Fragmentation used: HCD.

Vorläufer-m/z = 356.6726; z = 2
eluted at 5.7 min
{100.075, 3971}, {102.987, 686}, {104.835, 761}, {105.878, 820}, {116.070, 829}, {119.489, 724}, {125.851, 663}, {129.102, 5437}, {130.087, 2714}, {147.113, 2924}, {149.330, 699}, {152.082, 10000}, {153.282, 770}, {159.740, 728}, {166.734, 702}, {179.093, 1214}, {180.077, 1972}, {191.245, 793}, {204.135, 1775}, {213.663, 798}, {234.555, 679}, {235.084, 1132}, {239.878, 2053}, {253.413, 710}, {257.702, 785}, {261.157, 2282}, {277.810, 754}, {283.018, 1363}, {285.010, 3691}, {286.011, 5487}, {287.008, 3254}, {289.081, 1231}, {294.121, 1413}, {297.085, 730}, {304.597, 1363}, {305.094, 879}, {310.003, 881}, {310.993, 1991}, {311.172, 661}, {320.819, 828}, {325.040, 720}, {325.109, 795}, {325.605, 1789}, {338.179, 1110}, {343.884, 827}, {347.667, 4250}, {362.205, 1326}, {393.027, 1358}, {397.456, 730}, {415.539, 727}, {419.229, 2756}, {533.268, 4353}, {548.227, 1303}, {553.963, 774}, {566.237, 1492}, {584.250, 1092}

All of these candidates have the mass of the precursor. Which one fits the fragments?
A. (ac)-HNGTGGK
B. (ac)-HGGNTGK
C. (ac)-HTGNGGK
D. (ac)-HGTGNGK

(ac)-HNGTGGK, option A. Looking at matched b and y ions, we get 9 for A, 7 for B, 6 for C and 5 for D.

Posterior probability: 0.99
Fragment annotation: 147.113 [y1], 204.135 [y2], 261.157 [y3], 362.205 [y4], 419.229 [y5], 533.268 [y6], 180.077 [b1], 294.121 [b2], 566.237 [b6], 129.102 [y1-H2O], 130.087 [y1-NH3], 548.227 [b6-H2O], 152.082 [a1], 347.667 [precursor-H2O++]